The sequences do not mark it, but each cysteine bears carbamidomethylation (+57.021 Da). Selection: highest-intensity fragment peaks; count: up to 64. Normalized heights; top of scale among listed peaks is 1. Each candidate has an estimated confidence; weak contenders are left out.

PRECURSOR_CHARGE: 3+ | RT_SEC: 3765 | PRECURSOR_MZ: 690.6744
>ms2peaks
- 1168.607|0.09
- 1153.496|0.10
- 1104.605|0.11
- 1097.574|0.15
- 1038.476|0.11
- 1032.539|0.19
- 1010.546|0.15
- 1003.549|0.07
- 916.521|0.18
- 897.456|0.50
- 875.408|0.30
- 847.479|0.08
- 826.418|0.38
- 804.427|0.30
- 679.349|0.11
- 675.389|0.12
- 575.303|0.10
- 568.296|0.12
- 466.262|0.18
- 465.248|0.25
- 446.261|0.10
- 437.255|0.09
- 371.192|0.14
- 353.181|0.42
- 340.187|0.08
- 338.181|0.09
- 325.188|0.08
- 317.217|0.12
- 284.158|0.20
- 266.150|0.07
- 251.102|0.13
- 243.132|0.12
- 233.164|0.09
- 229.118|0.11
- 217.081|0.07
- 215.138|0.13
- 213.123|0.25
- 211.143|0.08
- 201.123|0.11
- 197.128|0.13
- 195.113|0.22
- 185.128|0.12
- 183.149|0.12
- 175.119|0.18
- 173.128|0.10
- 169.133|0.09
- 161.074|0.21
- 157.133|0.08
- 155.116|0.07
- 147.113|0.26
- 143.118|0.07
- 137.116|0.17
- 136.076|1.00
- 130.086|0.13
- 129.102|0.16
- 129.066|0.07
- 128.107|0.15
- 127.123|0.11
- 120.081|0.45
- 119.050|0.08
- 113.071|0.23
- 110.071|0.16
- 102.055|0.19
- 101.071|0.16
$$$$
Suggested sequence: [+26.0157]-KFYPLEIDYGQDEEAVK
How sure: favoured
Neutral mass: 2069.001 Da
Interpreted peaks:
* 101.071 = immonium Q
* 102.055 = immonium E
* 120.081 = immonium F
* 127.123 = a1
* 129.102 = y1-18
* 130.086 = y1-17
* 136.076 = immonium Y
* 147.113 = y1
* 155.116 = b1
* 317.217 = y3
* 340.187 = internal PLE
* 437.255 = a3
* 446.261 = y4
* 465.248 = b3
* 568.296 = internal PLEID
* 575.303 = y5
* 675.389 = b5
* 804.427 = b6
* 875.408 = y8
* 1032.539 = b8
* 1038.476 = y9
* 1153.496 = y10

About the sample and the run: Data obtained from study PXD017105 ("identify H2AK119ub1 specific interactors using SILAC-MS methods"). Source organism: Homo sapiens. The sample: strain: HEK293T; material: nuclear extract pull-down; extract: mononucleosome pull-down, in-gel digest; bait: H2AK119ub1 mononucleosome and unmodified H2A mononucleosome mixed. Peptides were produced with trypsin as the protease. Spectra were acquired by HCD fragmentation; the instrument was Q Exactive.